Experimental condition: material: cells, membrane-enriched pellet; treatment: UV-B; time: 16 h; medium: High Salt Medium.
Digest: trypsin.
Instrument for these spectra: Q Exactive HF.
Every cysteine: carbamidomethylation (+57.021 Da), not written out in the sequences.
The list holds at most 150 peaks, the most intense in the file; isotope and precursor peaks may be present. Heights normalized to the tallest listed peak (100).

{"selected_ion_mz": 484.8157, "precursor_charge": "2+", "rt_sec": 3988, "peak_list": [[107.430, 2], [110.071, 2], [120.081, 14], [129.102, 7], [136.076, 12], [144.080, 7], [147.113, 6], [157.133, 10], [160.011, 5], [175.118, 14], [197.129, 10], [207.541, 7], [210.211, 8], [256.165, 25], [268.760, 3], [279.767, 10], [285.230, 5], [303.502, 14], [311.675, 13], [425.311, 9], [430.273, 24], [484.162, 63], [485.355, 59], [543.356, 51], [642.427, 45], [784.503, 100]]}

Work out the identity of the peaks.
[(157.13, "a2"), (175.12, "y1"), (256.17, "b3"), (430.27, "y4"), (543.36, "y5"), (642.43, "y6"), (784.50, "y8")]

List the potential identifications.
ALAAVLAALR
Confidence in the match: 0.99

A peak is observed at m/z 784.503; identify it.
Peak m/z 784.503 -> y8: the last 8 residues (AAVLAALR), charge 1+.